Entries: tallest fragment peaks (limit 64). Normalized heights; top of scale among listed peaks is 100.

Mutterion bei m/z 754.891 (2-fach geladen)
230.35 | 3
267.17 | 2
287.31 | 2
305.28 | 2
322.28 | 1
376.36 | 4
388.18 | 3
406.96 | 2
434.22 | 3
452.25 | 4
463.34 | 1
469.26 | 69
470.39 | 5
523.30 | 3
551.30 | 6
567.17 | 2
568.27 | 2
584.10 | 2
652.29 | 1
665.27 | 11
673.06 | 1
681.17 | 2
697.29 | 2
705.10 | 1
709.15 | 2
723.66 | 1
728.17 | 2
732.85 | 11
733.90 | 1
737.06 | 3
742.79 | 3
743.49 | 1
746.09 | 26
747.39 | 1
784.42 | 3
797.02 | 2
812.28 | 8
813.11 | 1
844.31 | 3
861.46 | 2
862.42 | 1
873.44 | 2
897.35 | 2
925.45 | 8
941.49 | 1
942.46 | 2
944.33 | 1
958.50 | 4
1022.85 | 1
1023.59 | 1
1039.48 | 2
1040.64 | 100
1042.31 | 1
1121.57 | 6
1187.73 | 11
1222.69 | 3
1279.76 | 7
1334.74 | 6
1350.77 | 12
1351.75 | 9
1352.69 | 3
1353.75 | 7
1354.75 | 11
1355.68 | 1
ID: (+229.16)-GTYNFLDFFR - almost certain, 99%
Calculated mass: 1507.7663 Da
Intensity explained: 70%
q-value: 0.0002
Protein match: Uncharacterized protein (PAPYR_9609, A0ABQ8UC45)
Order not shown by the fragments: none
Labelled peaks:
230.35 | 3 [?]
267.17 | 2 [?]
287.31 | 2 [b1]
305.28 | 2 [y2-NH3]
322.28 | 1 [?]
376.36 | 4 [?]
388.18 | 3 [b2]
406.96 | 2 [?]
434.22 | 3 [?]
452.25 | 4 [y3-NH3]
463.34 | 1 [?]
469.26 | 69 [y3]
470.39 | 5 [y3 isotope]
523.30 | 3 [a3]
551.30 | 6 [b3]
567.17 | 2 [y4-NH3]
568.27 | 2 [?]
584.10 | 2 [?]
652.29 | 1 [?]
665.27 | 11 [b4]
673.06 | 1 [?]
681.17 | 2 [?]
697.29 | 2 [?]
705.10 | 1 [?]
709.15 | 2 [?]
723.66 | 1 [?]
728.17 | 2 [?]
732.85 | 11 [?]
733.90 | 1 [?]
737.06 | 3 [?]
742.79 | 3 [?]
743.49 | 1 [?]
746.09 | 26 [precursor-H2O++]
747.39 | 1 [?]
784.42 | 3 [a5]
797.02 | 2 [?]
812.28 | 8 [b5]
813.11 | 1 [b5 isotope]
844.31 | 3 [y6]
861.46 | 2 [?]
862.42 | 1 [?]
873.44 | 2 [?]
897.35 | 2 [?]
925.45 | 8 [b6]
941.49 | 1 [?]
942.46 | 2 [?]
944.33 | 1 [?]
958.50 | 4 [y7]
1022.85 | 1 [?]
1023.59 | 1 [?]
1039.48 | 2 [?]
1040.64 | 100 [b7]
1042.31 | 1 [?]
1121.57 | 6 [y8]
1187.73 | 11 [b8]
1222.69 | 3 [y9]
1279.76 | 7 [?]
1334.74 | 6 [b9]
1350.77 | 12 [?]
1351.75 | 9 [?]
1352.69 | 3 [?]
1353.75 | 7 [?]
1354.75 | 11 [?]
1355.68 | 1 [?]

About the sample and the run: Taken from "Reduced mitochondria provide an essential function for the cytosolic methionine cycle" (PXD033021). In terms of species, the sample is from Paratrimastix pyriformis. Experimental condition: material: cells; tmt channels: differential centrifugation subcellular fractions (LOPIT). The peptides come from proteins digested with trypsin. Spectra from Orbitrap Fusion, fragmentation method CID. Fragments were measured at unit resolution, so match them within 0.5 m/z.